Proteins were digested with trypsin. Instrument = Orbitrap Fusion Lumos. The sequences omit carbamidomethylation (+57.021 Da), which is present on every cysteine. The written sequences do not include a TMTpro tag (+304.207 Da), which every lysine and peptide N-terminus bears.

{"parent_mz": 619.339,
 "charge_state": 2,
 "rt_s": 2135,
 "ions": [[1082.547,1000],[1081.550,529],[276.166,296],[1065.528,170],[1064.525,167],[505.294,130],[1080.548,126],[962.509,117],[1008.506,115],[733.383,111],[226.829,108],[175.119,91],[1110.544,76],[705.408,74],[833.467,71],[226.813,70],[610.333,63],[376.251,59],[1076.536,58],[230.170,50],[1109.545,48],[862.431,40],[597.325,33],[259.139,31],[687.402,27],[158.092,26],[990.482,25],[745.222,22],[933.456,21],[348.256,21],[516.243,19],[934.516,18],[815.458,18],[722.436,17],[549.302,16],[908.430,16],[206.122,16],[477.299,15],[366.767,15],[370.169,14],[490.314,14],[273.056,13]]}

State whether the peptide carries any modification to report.
Yes. To be listed: deamidation on Q2.

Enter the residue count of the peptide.
Length: 8 residues.

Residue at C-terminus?
Arginine, written R.

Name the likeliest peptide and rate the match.
AQ[+0.9840]LSQETR (99%)

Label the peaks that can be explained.
158.092 [y1-NH3], 175.119 [y1], 259.139 [y2-NH3], 276.166 [y2], 348.256 [a1], 376.251 [b1], 477.299 [a2], 505.294 [b2], 516.243 [y4-NH3], 610.333 [parent-H2O++], 687.402 [b4-H2O], 705.408 [b4], 733.383 [y6], 815.458 [b5-H2O], 833.467 [b5], 862.431 [y7], 934.516 [a6], 962.509 [b6]